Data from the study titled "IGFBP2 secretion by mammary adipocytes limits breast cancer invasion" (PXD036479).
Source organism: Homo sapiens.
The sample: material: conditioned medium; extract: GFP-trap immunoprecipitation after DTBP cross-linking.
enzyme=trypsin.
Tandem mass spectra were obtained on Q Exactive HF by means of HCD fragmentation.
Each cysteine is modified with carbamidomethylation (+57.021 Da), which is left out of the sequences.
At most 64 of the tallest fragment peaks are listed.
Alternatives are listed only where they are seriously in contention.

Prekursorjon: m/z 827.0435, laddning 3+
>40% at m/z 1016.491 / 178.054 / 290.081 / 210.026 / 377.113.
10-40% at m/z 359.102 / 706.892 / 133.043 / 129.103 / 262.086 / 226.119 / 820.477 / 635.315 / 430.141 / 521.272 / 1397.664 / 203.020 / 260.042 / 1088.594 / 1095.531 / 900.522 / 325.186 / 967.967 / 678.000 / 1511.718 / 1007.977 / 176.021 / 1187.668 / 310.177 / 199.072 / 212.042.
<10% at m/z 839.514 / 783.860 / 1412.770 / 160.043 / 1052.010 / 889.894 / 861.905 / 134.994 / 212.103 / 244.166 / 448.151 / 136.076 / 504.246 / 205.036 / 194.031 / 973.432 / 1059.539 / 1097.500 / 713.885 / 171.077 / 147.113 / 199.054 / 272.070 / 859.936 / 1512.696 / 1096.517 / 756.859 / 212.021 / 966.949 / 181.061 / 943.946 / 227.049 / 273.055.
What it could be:
1. CESAPGCGVW[Dioxidation]QRPVIDNPNYK (very low)
Neutral mass: 2478.109 Da
Labelled peaks:
* 129.10 = y(1)-H2O+
* 133.04 = a(1)+
* 136.08 = immonium Y
* 147.11 = y(1)+
* 212.10 = NP internal
* 226.12 = APG internal
* 262.09 = a(2)+
* 272.07 = b(2)-H2O+
* 290.08 = b(2)+
* 310.18 = y(2)+
* 359.10 = b(3)-H2O+
* 377.11 = b(3)+
* 430.14 = b(4)-H2O+
* 448.15 = b(4)+
* 504.25 = y(4)-NH3+
* 521.27 = y(4)+
* 635.32 = y(5)+
* 967.97 = y(16)++
* 1007.98 = y(17)-NH3++
* 1016.49 = y(17)++
* 1052.01 = y(18)++
* 1095.53 = y(19)++